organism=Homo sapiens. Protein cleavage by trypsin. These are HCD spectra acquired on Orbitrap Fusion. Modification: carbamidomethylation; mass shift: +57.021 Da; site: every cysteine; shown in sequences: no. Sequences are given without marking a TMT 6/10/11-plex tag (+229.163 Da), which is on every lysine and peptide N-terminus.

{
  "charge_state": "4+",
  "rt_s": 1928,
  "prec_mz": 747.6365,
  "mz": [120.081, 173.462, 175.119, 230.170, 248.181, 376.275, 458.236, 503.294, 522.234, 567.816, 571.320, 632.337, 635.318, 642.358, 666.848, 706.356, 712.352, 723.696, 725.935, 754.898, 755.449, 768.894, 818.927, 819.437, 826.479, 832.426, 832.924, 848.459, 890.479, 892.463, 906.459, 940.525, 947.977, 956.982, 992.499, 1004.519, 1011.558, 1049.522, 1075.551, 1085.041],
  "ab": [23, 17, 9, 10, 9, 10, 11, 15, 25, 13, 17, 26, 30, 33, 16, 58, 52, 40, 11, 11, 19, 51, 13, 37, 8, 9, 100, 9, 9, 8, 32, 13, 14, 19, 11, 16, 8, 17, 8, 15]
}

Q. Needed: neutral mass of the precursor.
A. 2986.517 Da, which is the difference m/z − 1.00728 multiplied by 4.

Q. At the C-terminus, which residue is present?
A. Residue: arginine (R).

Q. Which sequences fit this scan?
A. EGMTKEECLQFTANALALAM[Oxidation]ER (confidence 90%)

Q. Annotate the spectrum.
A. 120.08 -> Imm-F; 175.12 -> y1; 230.17 -> intact tag; 458.24 -> y4-CH4SO; 503.29 -> b5(2+); 522.23 -> y4; 567.82 -> b6(2+); 571.32 -> y5-CH4SO; 632.34 -> b7(2+); 635.32 -> y5; 642.36 -> y6-CH4SO; 706.36 -> y6; 712.35 -> b8(2+); 768.89 -> b9(2+); 819.44 -> y7; 826.48 -> y8-CH4SO; 832.92 -> b10(2+); 890.48 -> y8; 906.46 -> b11(2+); 940.53 -> y9-CH4SO; 947.98 -> b12-H2O(2+); 956.98 -> b12(2+); 992.50 -> b13(2+); 1004.52 -> y9; 1011.56 -> y10-CH4SO; 1049.52 -> b14(2+); 1075.55 -> y10; 1085.04 -> b15(2+)

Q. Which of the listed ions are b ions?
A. b5, b6, b7, b8, b9, b10, b11, b12, b13, b14 and b15.

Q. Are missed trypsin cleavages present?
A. 1 missed: after K5.

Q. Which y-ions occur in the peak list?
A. y1, y4, y5, y6, y7, y8, y9 and y10.